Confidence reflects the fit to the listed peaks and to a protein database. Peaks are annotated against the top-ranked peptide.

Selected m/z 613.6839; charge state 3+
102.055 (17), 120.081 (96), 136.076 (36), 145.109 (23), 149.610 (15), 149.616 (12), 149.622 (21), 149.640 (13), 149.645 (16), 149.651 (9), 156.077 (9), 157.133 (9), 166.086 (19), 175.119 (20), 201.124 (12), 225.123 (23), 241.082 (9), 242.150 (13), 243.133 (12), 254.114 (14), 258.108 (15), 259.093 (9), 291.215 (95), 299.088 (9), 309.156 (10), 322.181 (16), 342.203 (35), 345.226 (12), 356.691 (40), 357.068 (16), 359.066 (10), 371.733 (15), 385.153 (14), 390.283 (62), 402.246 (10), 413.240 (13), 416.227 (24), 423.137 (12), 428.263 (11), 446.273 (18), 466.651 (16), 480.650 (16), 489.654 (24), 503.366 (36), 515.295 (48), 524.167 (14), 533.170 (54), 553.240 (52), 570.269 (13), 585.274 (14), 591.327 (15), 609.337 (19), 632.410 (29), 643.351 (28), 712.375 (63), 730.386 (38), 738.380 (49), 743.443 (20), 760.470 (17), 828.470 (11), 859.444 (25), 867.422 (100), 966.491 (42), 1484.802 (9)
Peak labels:
* 291.215 = y1 +K(+144.10)
* 390.283 = y2 +V
* 503.366 = y3 +L
* 632.410 = y4 +E
* 760.470 = y5 +Q
* 345.226 = b2 +(+144.10)-SL
* 446.273 = b3 +T
* 609.337 = b4 +Y
* 738.380 = b5 +E
* 867.422 = b6 +E
* 966.491 = b7 +V
* 743.443 = y5-17
* 371.733 = y5-18^2
* 428.263 = b3-18
* 591.327 = b4-18
* 342.203 = internal-EVL
* 102.055 = Imm-E
* 136.076 = Imm-Y
* 145.109 = whole tag
ID: (+144.10)-SLTYEEVLQELVK(+144.10), 0.99
Theoretical neutral mass: 1838.0281 Da
Intensity explained: 41%
Backbone bonds with an ion: 11 of 12
Order taken from the database: S1-L2

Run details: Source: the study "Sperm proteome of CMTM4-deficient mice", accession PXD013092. Source species: Mus musculus. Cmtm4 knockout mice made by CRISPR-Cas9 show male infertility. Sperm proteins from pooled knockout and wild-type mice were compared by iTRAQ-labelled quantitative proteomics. Sample details: material: sperm; itraq mix: Cmtm4 knockout and wild type. Proteolysis: trypsin. Recorded on Q Exactive.